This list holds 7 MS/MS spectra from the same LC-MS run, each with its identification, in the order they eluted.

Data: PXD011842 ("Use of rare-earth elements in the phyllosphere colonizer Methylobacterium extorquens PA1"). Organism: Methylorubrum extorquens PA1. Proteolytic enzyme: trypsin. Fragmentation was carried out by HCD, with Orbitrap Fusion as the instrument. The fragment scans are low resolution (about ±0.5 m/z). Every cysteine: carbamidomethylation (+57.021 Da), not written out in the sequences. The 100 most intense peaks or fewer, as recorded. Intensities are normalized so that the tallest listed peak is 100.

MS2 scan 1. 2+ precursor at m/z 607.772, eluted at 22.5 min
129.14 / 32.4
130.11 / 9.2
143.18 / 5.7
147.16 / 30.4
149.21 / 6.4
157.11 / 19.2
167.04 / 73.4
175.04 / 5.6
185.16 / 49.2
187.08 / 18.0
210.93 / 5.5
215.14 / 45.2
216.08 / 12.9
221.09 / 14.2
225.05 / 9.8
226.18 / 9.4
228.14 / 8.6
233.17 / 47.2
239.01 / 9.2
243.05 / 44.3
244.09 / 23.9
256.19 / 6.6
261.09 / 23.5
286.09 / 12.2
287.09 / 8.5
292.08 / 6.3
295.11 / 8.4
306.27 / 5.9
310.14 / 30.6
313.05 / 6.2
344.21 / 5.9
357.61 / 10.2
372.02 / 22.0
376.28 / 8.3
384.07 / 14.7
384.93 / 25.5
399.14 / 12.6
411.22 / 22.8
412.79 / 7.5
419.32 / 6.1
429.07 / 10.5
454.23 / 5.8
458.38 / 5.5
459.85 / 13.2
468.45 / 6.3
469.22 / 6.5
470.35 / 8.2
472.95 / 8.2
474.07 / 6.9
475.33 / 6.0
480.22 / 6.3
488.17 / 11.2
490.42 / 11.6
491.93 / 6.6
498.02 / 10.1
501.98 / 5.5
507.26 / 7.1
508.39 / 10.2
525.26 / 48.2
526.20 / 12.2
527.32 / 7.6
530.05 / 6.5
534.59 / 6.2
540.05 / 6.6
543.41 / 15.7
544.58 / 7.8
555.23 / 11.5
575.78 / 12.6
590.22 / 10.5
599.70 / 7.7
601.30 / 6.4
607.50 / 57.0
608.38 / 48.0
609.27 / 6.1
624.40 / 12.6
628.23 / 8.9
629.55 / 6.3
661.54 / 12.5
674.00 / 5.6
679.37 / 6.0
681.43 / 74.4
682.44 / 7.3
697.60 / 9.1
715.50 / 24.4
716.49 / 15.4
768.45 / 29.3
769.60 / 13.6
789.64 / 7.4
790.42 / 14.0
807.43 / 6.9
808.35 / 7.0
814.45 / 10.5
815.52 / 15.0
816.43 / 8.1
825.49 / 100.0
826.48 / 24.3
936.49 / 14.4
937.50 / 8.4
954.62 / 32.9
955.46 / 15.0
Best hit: EMEGSGVNTYK (0.99)
Theoretical neutral mass: 1213.5285 Da; Bond coverage: 10 of 10; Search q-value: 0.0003; Protein match: Catalase (katA, A0A1S1NVM4); Taxon: Methylorubrum extorquens; Order taken from the database: none
Peaks accounted for: 147.16 y1, 310.14 y2, 411.22 y3, 525.26 y4, 624.40 y5, 681.43 y6, 768.45 y7, 384.93 y7++, 825.49 y8, 954.62 y9, 543.41 y10++, 261.09 b2, 129.14 y1-H2O, 507.26 y4-H2O, 807.43 y8-H2O, 808.35 y8-NH3, 936.49 y9-H2O, 243.05 b2-H2O, 233.17 a2, 526.20 y4 M+1, 682.44 y6 M+1, 769.60 y7 M+1, 826.48 y8 M+1, 955.46 y9 M+1

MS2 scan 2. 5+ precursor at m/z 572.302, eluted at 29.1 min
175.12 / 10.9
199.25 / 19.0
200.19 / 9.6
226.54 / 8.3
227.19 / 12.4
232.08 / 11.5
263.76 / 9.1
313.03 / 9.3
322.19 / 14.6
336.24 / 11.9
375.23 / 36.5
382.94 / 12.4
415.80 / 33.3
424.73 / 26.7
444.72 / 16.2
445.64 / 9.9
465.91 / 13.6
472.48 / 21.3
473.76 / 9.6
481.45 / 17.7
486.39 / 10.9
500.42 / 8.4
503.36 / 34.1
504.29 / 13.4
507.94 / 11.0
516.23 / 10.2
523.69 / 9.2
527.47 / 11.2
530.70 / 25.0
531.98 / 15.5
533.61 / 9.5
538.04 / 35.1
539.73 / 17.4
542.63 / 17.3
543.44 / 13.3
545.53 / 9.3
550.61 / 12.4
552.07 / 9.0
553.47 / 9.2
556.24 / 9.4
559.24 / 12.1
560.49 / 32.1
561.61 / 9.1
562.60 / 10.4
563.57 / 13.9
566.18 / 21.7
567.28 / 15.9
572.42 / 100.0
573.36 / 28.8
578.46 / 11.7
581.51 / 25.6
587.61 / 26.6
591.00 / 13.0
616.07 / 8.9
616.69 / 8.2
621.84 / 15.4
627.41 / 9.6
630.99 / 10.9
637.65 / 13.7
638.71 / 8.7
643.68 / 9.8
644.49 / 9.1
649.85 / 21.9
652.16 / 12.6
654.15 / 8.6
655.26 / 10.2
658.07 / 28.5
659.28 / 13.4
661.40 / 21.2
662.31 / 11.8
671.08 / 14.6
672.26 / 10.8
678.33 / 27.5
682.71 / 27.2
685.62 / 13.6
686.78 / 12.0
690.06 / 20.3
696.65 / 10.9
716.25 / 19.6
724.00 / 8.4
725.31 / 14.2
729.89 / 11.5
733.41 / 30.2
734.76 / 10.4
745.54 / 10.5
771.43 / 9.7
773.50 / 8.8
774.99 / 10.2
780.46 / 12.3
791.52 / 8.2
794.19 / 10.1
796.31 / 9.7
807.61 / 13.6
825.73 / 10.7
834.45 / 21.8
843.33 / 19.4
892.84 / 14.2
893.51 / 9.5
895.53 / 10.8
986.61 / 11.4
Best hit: ILGNHGVDHMVVGKRPGQTAETGQTVR (0.99)
Theoretical neutral mass: 2856.4777 Da; Bond coverage: 10 of 26; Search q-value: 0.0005; Protein match: UDP-N-acetylglucosamine 1-carboxyvinyltransferase (murA, A9W480); Taxon: Methylorubrum extorquens; Order taken from the database: G3-H9, V12-R15, P16-E21, T25-V26
Peaks accounted for: 175.12 y1, 375.23 y3, 503.36 y4, 560.49 y5, 661.40 y6, 843.33 y16++, 562.60 y16+++, 892.84 y17++, 227.19 b2, 472.48 b9++, 538.04 b10++, 807.61 b15++, 773.50 y7-NH3, 199.25 a2, 504.29 y4 M+1, 561.61 y5 M+1, 662.31 y6 M+1

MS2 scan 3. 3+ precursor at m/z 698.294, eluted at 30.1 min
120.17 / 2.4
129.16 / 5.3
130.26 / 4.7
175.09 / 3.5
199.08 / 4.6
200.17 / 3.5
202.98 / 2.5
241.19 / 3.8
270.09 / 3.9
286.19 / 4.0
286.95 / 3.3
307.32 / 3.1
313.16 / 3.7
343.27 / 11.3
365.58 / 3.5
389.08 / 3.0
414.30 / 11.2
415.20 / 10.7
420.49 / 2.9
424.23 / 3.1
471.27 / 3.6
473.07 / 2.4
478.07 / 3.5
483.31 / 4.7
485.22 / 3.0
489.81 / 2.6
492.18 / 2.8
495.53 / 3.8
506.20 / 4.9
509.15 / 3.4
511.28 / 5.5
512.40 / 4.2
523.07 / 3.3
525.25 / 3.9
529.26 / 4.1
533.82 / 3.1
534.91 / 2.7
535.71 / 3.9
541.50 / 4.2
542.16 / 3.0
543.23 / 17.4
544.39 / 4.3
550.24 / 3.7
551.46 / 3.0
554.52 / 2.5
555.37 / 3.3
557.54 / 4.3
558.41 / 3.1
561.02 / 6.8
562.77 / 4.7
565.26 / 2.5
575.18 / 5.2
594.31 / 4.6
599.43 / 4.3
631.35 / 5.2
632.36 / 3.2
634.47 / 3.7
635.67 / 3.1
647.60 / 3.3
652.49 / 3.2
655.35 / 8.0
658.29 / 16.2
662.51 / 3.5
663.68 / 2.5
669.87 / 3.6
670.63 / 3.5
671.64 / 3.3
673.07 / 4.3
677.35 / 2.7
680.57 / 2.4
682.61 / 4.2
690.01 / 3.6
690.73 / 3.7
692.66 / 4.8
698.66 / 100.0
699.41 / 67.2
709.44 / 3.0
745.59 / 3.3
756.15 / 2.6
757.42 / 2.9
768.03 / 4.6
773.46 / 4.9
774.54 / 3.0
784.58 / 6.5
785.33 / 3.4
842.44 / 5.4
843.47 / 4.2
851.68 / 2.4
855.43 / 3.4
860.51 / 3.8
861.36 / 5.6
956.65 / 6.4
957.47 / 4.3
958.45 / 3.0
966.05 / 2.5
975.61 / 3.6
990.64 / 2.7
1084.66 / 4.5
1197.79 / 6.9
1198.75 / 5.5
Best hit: REPQFDSEEDDSDEAPAR (0.99)
Theoretical neutral mass: 2091.8617 Da; Bond coverage: 9 of 17; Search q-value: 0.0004; Protein match: DNA translocase FtsK (Mchl_2377, B7KZJ0); Taxon: Methylorubrum extorquens; Order taken from the database: R1-E2, P3-Q4, F5-D6, S7-E8, D10-D13, P16-A17
Peaks accounted for: 175.09 y1, 343.27 y3, 414.30 y4, 543.23 y5, 975.61 y9, 286.19 b2, 511.28 b4, 773.46 b6, 495.53 b8++, 525.25 y5-H2O, 129.16 a1, 658.29 y6 or b5, 120.17 imm. F, 544.39 y5 M+1, 774.54 b6 M+1

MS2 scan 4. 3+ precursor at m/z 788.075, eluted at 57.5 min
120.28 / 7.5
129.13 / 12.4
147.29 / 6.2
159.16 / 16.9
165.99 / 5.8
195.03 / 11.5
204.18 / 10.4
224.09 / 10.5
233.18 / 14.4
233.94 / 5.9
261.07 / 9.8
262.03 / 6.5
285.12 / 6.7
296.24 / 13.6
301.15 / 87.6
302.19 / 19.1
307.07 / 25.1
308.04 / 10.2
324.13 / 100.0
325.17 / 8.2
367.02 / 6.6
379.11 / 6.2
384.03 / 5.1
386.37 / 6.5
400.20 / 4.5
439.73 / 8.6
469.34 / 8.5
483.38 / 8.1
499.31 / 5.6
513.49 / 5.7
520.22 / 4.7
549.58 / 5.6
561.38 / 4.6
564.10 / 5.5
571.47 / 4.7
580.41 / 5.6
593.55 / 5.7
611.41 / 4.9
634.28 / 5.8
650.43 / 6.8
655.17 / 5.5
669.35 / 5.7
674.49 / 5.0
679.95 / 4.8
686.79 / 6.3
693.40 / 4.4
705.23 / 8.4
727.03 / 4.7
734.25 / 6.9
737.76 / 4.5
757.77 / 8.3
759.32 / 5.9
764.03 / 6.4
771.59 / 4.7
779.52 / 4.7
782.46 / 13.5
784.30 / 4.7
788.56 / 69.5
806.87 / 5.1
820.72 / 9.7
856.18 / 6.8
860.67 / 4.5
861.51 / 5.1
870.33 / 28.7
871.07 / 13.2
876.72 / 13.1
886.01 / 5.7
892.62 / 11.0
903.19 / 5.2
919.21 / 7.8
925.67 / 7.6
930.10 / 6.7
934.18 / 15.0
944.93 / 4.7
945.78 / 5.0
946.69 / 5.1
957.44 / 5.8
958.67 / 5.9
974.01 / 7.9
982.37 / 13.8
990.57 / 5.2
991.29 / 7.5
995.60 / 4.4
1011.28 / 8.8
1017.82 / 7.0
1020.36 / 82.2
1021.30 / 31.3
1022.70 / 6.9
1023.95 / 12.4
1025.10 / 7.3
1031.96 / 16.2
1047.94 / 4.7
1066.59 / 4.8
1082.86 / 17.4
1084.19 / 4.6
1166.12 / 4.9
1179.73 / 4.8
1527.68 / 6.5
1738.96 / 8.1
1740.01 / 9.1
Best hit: WHPGTNVGMGKDHTLFALVPGK (0.99)
Theoretical neutral mass: 2361.2052 Da; Bond coverage: 11 of 21; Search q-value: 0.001; Protein match: Large ribosomal subunit protein bL27 (rpmA, A9VYM7); Taxon: Methylorubrum extorquens; Order taken from the database: W1-H2, P3-T5, V7-G8, M9-D12, T14-A17
Peaks accounted for: 147.29 y1, 204.18 y2, 301.15 y3, 513.49 y5, 945.78 y9, 1082.86 y10, 757.77 y14++, 892.62 y17++, 1020.36 y20++, 324.13 b2, 693.40 b6, 925.67 b17++, 982.37 b18++, 1031.96 b19++, 129.13 y1-H2O, 934.18 y18-H2O++, 1011.28 y20-H2O++, 296.24 a2, 782.46 p-H2O+++, 120.28 imm. F, 159.16 imm. W

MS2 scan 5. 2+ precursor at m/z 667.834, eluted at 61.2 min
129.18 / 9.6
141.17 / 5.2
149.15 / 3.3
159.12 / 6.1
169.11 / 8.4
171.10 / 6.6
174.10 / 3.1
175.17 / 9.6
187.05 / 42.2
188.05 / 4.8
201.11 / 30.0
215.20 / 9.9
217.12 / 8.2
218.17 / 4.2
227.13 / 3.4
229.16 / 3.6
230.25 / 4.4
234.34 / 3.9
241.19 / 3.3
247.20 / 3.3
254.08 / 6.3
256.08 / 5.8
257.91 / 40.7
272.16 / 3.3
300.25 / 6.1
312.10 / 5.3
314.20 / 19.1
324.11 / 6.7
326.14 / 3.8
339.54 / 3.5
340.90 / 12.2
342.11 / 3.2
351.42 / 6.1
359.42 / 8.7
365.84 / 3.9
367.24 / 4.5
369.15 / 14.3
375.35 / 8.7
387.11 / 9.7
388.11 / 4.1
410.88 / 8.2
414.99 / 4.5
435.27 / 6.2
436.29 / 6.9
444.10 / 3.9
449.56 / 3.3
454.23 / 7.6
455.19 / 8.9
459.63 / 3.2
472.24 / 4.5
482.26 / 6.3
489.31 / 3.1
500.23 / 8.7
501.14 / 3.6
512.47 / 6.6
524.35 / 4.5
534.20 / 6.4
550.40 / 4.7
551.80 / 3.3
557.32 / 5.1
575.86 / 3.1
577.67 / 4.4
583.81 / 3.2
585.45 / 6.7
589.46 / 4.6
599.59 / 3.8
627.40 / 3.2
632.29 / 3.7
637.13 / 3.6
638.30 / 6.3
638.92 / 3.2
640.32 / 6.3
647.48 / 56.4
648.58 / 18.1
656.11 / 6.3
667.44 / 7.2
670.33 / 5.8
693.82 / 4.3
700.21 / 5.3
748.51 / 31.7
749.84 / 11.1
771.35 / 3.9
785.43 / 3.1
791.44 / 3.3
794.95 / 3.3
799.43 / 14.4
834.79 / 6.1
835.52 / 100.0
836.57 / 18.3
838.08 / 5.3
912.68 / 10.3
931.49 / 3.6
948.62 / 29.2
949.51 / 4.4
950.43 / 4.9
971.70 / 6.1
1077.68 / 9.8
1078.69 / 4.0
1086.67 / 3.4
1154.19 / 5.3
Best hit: GEAELSTPDFIR (0.99)
Theoretical neutral mass: 1333.6514 Da; Bond coverage: 9 of 11; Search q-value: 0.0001; Protein match: Fe-S cluster assembly ATPase SufC (sufC, A0A1S1P444); Taxon: Methylorubrum extorquens; Order taken from the database: G1-E2, F10-I11
Peaks accounted for: 175.17 y1, 435.27 y3, 550.40 y4, 647.48 y5, 748.51 y6, 835.52 y7, 948.62 y8, 1077.68 y9, 187.05 b2, 257.91 b3, 387.11 b4, 500.23 b5, 785.43 b8, 169.11 b2-H2O, 369.15 b4-H2O, 482.26 b5-H2O, 670.33 b7-H2O, 159.12 a2, 230.25 a3, 472.24 a5, 501.14 b5 M+1, 648.58 y5 M+1, 836.57 y7 M+1, 949.51 y8 M+1, 1078.69 y9 M+1

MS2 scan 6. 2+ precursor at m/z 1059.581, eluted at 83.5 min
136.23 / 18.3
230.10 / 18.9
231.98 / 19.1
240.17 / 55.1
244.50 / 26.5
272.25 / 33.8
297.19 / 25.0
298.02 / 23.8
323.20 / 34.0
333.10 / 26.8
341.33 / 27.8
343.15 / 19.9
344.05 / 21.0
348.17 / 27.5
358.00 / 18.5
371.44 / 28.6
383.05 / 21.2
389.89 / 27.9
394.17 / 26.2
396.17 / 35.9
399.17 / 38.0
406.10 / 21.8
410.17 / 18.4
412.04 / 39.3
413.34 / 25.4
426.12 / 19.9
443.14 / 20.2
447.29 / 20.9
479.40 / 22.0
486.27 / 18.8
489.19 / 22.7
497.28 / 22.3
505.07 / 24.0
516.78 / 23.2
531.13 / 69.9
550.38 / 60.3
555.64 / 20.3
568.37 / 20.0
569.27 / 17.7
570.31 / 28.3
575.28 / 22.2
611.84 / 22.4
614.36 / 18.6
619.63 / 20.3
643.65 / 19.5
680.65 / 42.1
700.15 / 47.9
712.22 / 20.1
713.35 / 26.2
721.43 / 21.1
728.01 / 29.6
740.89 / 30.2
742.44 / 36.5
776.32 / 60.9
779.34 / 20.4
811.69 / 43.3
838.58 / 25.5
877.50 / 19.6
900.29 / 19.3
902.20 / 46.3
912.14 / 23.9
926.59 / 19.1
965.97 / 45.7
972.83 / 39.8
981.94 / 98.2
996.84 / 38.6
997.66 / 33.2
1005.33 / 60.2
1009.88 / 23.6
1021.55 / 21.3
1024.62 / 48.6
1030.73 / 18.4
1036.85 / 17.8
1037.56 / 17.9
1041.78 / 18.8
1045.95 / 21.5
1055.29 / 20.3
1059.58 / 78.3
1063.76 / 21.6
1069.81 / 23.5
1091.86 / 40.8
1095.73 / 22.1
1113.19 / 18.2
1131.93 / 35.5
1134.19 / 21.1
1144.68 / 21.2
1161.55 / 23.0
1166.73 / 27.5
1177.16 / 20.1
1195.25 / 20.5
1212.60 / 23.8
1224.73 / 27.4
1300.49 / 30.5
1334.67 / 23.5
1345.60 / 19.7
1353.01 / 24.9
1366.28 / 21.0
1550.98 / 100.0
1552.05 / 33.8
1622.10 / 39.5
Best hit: GVPAATAPTGAEVPIGLEALAGR (0.90)
Theoretical neutral mass: 2117.1481 Da; Bond coverage: 8 of 22; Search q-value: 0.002; Protein match: Heme A synthase (ctaA, A9W350); Taxon: Methylorubrum extorquens; Order taken from the database: G1-V2, P3-A5, P8-T9, G10-A11, P14-R23
Peaks accounted for: 996.84 y10, 1095.73 y11, 1224.73 y12, 1353.01 y14, 1550.98 y16, 776.32 y16++, 1622.10 y17, 811.69 y17++, 981.94 y21++, 396.17 b5, 497.28 b6, 568.37 b7, 479.40 b6-H2O, 550.38 b7-H2O, 297.19 a4, 1552.05 y16 M+1

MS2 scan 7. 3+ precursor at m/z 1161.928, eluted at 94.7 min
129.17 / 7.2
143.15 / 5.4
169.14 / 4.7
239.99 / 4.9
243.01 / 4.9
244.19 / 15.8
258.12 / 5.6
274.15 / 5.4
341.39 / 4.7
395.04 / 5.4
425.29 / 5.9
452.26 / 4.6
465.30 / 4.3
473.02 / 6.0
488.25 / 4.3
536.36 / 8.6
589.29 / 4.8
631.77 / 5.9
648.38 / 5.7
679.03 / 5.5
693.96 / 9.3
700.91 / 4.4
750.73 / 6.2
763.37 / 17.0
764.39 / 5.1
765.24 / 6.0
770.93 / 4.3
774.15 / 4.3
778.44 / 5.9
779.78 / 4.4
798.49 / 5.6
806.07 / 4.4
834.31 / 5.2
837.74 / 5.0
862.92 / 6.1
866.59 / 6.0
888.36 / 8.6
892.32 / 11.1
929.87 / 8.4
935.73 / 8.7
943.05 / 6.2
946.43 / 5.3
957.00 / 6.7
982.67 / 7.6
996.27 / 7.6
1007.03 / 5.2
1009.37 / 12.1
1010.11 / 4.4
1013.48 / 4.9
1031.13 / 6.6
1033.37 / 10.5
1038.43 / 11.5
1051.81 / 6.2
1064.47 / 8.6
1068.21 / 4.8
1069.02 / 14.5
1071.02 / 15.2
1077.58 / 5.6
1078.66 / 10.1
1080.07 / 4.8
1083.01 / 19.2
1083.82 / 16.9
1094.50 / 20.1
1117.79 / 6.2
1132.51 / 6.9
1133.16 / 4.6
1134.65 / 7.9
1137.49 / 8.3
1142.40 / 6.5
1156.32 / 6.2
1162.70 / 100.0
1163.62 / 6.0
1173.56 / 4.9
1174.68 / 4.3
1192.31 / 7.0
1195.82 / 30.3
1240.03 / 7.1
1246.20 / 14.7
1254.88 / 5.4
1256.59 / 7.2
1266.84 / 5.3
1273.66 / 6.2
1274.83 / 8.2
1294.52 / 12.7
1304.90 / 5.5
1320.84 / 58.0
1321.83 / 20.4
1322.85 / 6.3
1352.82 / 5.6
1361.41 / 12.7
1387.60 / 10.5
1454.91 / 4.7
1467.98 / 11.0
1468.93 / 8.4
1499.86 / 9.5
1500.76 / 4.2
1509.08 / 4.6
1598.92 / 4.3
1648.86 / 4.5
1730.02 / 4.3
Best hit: TGDTLCDPKDAVILEKMEFPEPVIEIAVEPK (0.90)
Theoretical neutral mass: 3482.7565 Da; Bond coverage: 12 of 30; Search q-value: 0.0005; Protein match: Elongation factor G (fusA, A9W4P8); Taxon: Methylorubrum extorquens; Order taken from the database: T1-D3, T4-L5, P8-A11, E15-E18, P20-E21, P22-E29, P30-K31
Peaks accounted for: 244.19 y2, 1094.50 y10, 1320.84 y12, 1467.98 y13, 770.93 y20+++, 1361.41 y24++, 274.15 b3, 488.25 b5, 648.38 b6, 763.37 b7, 1273.66 b12, 693.96 b13++, 1499.86 b14, 750.73 b14++, 1009.37 b18++, 1083.01 b19++, 1195.82 b21++, 129.17 y1-H2O, 1256.59 b12-NH3, 806.07 b15-H2O++, 935.73 b17-H2O++, 764.39 b7 M+1, 1321.83 y12 M+1, 1468.93 y13 M+1, 1500.76 b14 M+1